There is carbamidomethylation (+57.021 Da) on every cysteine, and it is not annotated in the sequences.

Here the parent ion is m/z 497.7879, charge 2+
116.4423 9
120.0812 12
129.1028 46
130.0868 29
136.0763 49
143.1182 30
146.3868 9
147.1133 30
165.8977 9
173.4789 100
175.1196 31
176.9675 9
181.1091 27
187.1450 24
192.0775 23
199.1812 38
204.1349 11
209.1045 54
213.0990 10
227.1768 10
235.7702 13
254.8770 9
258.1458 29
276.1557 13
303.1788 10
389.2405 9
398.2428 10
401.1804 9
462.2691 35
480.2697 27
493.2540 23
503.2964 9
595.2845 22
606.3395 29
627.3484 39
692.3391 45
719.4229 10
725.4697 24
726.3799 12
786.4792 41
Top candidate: AHGNILIEK 99%
Mods: none
Precursor error: +0.5 ppm
Share of listed intensity explained: 39%
Cleavages seen: 6 of 8
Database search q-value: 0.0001
Stretches of unproven order: G3-I5
Explained peaks: 129.1028 is y1-H2O, 130.0868 is y1-NH3, 147.1133 is y1, 181.1091 is a2, 209.1045 is b2, 258.1458 is y2-H2O, 276.1557 is y2, 389.2405 is y3, 398.2428 is GNIL internal, 462.2691 is y8(2+), 493.2540 is b5, 606.3395 is b6, 719.4229 is b7, 786.4792 is y7
Probably co-isolated: DREILVAPYEQR (3+, m/z 496.93): 175.1196 is y1, 303.1788 is y2, 401.1804 is b3, 595.2845 is y4, 627.3484 is b5, 692.3391 is y5

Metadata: The specimen is from Nitratidesulfovibrio vulgaris str. Hildenborough. Sample conditions: strain: Hildenborough DSM 644; material: whole cell pellet; treatment: no sulfamethoxazole; dose: 0 µM; medium: hydrogen, acetate, sulfate; time: day 31, late stationary phase; extract: tryptic digest of crude extract. Digest: trypsin. The instrument was Orbitrap Fusion, and the fragmentation method was HCD.